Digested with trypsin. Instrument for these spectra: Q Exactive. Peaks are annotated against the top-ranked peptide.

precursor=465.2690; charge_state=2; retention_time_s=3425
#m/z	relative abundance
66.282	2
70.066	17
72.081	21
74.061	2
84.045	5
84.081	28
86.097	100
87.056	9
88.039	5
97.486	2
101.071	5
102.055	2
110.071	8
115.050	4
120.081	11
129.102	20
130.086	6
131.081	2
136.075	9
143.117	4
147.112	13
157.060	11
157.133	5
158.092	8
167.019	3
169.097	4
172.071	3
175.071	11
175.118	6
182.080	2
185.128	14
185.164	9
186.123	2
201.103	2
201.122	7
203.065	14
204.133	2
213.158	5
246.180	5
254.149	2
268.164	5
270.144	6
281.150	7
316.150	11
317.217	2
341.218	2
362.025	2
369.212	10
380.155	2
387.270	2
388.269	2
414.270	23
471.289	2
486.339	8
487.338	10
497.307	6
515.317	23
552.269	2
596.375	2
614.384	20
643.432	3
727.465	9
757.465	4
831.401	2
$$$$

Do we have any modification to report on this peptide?
None.

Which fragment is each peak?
{"y1 +K": 147.112, "y2 +V": 246.180, "y3 +A": 317.217, "y4 +P": 414.270, "y5 +T": 515.317, "y6 +V": 614.384, "y7 +L": 727.465, "b2 +SD": 203.065, "b3 +L": 316.150, "y1-H2O": 129.102, "y1-NH3": 130.086, "y5-H2O": 497.307, "y6-H2O": 596.375, "a2": 175.071, "int(PA)": 169.097, "int(LV-CO)": 185.164, "int(VT)": 201.122, "int(LV)": 213.158, "int(PAV)": 268.164, "int(TPA)": 270.144, "int(VTPA)": 369.212, "imm. P": 70.066, "imm. V": 72.081, "imm. T": 74.061, "imm. K-NH3": 84.081, "imm. L/I": 86.097, "imm. D": 88.039}

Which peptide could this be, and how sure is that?
SDLVTPAVK (confidence 99%)